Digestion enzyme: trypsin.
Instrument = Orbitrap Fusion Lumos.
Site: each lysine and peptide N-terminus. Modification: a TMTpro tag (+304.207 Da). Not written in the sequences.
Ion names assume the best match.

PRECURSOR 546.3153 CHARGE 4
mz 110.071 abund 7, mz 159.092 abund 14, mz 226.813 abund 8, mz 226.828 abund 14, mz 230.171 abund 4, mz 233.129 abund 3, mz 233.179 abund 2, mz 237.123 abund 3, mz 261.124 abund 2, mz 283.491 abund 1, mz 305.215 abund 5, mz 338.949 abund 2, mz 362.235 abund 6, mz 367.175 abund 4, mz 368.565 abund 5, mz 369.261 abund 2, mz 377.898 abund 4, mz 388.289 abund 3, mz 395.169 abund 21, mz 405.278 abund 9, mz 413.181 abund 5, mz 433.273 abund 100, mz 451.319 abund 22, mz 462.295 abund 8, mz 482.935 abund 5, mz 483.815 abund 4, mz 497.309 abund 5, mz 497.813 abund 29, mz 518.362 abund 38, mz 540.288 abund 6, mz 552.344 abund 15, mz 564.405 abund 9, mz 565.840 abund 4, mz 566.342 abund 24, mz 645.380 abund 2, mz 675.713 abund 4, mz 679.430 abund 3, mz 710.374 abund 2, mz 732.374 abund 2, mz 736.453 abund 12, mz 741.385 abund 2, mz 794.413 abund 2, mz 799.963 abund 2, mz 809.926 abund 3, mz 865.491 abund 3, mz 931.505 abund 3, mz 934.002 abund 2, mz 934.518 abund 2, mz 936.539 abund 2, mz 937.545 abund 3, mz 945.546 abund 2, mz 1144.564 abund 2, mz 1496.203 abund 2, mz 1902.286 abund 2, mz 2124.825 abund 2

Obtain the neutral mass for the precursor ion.
2181.232 Da, the result of (m/z minus 1.00728) times 4.

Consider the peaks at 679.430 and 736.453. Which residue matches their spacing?
The residue matching the gap of 57.023 is glycine (G), residue mass 57.021.

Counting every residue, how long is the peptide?
The peptide has 11 residues.

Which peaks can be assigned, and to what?
y1 +K = 451.319, y2 +I = 564.405, y3 +D = 679.430, y4 +G = 736.453, y5 +E = 865.491, b1 2+ +K = 369.261, b3 2+ +GQ(+0.98) = 462.295, b4 2+ +A = 497.813, b5 2+ +H = 566.342, b5 3+ = 377.898, b7 3+ +WE = 482.935, b9 2+ +GD = 809.926, b9 3+ = 540.288, internal GQ(+0.98)AH = 395.169, Imm-H = 110.071, Imm-W = 159.092, whole tag = 305.215

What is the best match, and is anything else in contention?
KGQ(+0.98)AHWEGDIK
Confidence: 95%

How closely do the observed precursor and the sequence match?
That is an error of -2.0 ppm, since the calculated m/z is 546.3164.